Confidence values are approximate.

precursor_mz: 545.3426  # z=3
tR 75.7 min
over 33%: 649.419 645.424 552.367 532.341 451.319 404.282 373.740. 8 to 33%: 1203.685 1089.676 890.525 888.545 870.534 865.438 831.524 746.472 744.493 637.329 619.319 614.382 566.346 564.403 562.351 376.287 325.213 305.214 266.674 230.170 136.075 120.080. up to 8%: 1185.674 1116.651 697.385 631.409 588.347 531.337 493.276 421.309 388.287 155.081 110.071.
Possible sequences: {"[+304.2071]-VQLVSGPPTK[+304.2071]": "very strong"}
Mods: a TMTpro tag on the N-terminus and a TMTpro tag on K10
Chemical formula: C62[13C]14H130N14[15N]4O20
Theoretical neutral mass: 1633.0060 Da
Error: -0.0 ppm
Matched intensity: 74%
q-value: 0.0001
Protein match: Structural maintenance of chromosomes flexible hinge domain-containing protein 1 (Smchd1, Q6P5D8)
Position in protein: 1248-1257
Species: Mus musculus
Neutral mass: 1633.006 Da
Fragment matches: GP internal 155.081 | tag ion 305.214 | y3 2+ 325.213 | y4 2+ 373.740 | a1 376.287 | b1 404.282 | y1 451.319 | b2 532.341 | y2 552.367 | y3-H2O 631.409 | b3 645.424 | y3 649.419 | b4 744.493 | y4 746.472 | b5 831.524 | b6-H2O 870.534 | b6 888.545 | y6 890.525

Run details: Biological source: Mus musculus. Sample details: material: chondrocytes; extract: total protein (unenriched); fraction: 04. Protein digestion was performed with trypsin. Instrument for these spectra: Orbitrap Fusion Lumos.